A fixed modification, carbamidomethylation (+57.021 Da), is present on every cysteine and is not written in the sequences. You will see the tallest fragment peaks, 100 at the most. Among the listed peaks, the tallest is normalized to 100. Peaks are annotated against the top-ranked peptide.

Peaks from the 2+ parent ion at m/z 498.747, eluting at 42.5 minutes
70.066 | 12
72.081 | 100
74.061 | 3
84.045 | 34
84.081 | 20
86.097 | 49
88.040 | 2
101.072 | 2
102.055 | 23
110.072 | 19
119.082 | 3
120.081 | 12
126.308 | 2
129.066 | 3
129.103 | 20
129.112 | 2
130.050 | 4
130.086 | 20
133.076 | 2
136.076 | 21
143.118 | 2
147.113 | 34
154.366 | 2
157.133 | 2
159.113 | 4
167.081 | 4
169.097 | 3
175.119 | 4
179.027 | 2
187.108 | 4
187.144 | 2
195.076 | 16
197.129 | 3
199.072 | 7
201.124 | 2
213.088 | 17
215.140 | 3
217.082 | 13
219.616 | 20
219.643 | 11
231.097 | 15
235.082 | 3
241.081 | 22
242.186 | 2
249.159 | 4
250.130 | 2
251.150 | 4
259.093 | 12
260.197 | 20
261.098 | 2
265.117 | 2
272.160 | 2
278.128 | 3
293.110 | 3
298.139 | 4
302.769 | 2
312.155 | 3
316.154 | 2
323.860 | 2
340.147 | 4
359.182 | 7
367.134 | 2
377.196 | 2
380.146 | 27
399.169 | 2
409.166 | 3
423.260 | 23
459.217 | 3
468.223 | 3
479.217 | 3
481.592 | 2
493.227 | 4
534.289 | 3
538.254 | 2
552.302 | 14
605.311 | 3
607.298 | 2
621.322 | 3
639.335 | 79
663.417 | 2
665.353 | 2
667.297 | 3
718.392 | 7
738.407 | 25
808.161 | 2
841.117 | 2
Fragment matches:
72.081	immonium V
84.045	immonium E-H2O
84.081	immonium K-NH3
86.097	immonium L/I
102.055	a1+
129.103	y1-H2O+
130.086	y1-NH3+
136.076	immonium Y
147.113	y1+
159.113	internal-VS-CO
169.097	internal-VS-H2O
187.108	internal-VS
199.072	internal-SE-H2O
217.082	internal-SE
231.097	a2+
241.081	b2-H2O+
242.186	y2-H2O+
259.093	b2+
260.197	y2+
340.147	b3-H2O+
380.146	internal-SEY
423.260	y3+
479.217	internal-VSEY
493.227	internal-SEYL
534.289	y4-H2O+
552.302	y4+
621.322	y5-H2O+
639.335	y5+
738.407	y6+
Call: EEVSEYLK
Probability: 99%
Molecular formula: C44H69N9O17
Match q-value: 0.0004
Observed mass: 995.479 Da
Order not fixed by the main ion series: none

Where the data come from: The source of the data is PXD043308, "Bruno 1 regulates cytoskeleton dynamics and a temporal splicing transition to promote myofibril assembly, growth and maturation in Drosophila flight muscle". Material from Drosophila melanogaster was analysed. Experimental condition: material: flight muscle. Protease: trypsin. Instrument used: Q Exactive HF. Fragmentation used: HCD.